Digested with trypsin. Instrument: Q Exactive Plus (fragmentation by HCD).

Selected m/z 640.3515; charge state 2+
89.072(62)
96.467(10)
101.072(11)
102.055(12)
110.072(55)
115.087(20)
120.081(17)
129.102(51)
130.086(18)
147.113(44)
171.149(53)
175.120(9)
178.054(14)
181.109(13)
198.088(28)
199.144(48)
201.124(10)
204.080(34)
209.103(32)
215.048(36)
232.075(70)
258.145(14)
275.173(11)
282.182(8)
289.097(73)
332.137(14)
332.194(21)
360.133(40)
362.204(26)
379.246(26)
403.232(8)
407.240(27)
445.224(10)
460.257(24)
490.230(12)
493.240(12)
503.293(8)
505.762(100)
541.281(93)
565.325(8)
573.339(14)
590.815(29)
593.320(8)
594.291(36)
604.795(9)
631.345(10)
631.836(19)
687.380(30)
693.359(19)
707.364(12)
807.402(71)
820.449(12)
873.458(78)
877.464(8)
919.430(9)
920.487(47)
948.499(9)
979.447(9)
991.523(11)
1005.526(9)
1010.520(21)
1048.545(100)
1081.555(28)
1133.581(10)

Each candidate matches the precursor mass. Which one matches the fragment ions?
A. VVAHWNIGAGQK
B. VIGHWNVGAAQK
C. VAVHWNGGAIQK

A.

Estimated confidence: 0.99
Interpreted peaks:
  101.072 Imm-Q
  110.072 Imm-H
  129.102 y1-H2O
  130.086 y1-NH3
  147.113 y1
  171.149 a2
  181.109 int AH-CO
  199.144 b2
  209.103 int AH
  258.145 y2-NH3
  275.173 y2
  332.194 y3
  379.246 a4
  403.232 y4
  407.240 b4
  460.257 y5
  505.762 y9(2+)
  541.281 y10(2+)
  565.325 a5
  573.339 y6
  590.815 y11(2+)
  593.320 b5
  631.345 p-H2O(2+)
  631.836 p-NH3(2+)
  687.380 y7
  707.364 b6
  820.449 b7
  873.458 y8
  877.464 b8
  948.499 b9
  1005.526 b10
  1010.520 y9
  1081.555 y10
  1133.581 b11
Likely co-fragmented peptide: AC(cam)GAINVTMSQK/2 at m/z 640.31, with b2 232.075, b3 289.097, b4 360.133, y3 362.204, y5 594.291, y6 693.359, y7 807.402, y8 920.487, y9 991.523, y10 1048.545